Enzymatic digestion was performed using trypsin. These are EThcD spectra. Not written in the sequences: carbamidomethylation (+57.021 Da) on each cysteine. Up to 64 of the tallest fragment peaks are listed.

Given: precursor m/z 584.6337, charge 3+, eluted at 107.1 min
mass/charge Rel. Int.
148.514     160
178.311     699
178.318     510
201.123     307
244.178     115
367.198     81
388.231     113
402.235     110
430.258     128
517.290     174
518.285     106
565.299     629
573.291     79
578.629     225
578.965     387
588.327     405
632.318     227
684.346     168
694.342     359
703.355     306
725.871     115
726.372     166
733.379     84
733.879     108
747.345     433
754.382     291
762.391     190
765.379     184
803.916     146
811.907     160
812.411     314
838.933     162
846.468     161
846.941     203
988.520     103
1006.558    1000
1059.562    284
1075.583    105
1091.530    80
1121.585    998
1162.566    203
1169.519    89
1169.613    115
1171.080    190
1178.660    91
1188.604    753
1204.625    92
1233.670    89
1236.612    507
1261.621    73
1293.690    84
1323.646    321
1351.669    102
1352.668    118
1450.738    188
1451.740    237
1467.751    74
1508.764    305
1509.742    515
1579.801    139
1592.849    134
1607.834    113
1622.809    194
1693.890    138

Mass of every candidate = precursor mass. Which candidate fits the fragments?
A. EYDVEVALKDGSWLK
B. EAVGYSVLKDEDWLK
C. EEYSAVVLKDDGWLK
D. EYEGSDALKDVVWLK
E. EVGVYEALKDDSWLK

E (EVGVYEALKDDSWLK).

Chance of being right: 99%
Identified fragments: 1006.558 (c9+) | 1121.585 (c10+) | 1188.604 (z10+) | 565.299 (c5+) | 1236.612 (c11+) | 747.345 (z6+) | 578.965 (prec-H2O+++ isotope) | 694.342 (c6+) | 1323.646 (c12+) | 201.123 (a2+) | 1508.764 (z13+H+) | 754.382 (z13++) | 1059.562 (z9+) | 1451.740 (z12+H+) | 632.318 (z5+) | 578.629 (prec-H2O+++) | 1622.809 (c14+) | 762.391 (y13++) | 1450.738 (z12+) | 765.379 (c7+) | 517.290 (z4+) | 684.346 (y11++) | 726.372 (z12++ isotope) | 811.907 (c14++) | 803.916 (z14++) | 430.258 (z3+) | 1352.668 (z11+H+) | 725.871 (z12++) | 244.178 (z2+) | 1607.834 (z14+H+) | 402.235 (c4+) | 733.879 (y12++) | 1075.583 (y9+) | 988.520 (z8+) | 1351.669 (z11+) | 1204.625 (y10+) | 367.198 (b4-H2O+)